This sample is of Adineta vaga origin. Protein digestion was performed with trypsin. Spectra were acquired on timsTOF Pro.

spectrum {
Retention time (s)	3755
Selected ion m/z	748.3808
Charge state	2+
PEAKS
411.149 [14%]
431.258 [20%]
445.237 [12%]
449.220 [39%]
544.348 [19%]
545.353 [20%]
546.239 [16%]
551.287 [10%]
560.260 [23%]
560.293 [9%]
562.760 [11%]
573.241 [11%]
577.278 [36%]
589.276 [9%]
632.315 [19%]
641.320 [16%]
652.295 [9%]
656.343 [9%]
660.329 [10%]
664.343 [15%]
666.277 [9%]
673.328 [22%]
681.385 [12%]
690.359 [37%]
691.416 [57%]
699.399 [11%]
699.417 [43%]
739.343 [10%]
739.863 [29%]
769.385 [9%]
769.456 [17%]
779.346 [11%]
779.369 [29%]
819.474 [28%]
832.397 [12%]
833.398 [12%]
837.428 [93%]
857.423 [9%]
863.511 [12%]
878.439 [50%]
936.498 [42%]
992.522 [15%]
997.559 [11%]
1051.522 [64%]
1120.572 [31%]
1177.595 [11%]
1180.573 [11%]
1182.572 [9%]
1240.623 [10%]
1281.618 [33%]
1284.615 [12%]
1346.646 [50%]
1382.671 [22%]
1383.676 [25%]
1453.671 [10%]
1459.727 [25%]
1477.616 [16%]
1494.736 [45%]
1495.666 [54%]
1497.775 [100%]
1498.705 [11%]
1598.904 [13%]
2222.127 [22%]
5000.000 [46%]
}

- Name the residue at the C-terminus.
  Lysine [K].

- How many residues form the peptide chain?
  The peptide is 13 residues long.

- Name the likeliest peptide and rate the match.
  ITTEDVFLQMGNK
Reliability: firm
Close rivals: -

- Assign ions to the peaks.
  - y4, 449.220
- y5, 577.278
- y6, 690.359
- y7, 837.428
- y8, 936.498
- y9, 1051.522
- y10, 1180.573
- y11, 1281.618
- y11^2+, 641.320
- y12, 1382.671
- b4, 445.237
- b5, 560.260
- y6-NH3, 673.328
- y11-H2O^2+, 632.315
- precursor-NH3^2+, 739.863
- y12 isotope, 1383.676

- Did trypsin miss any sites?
  None.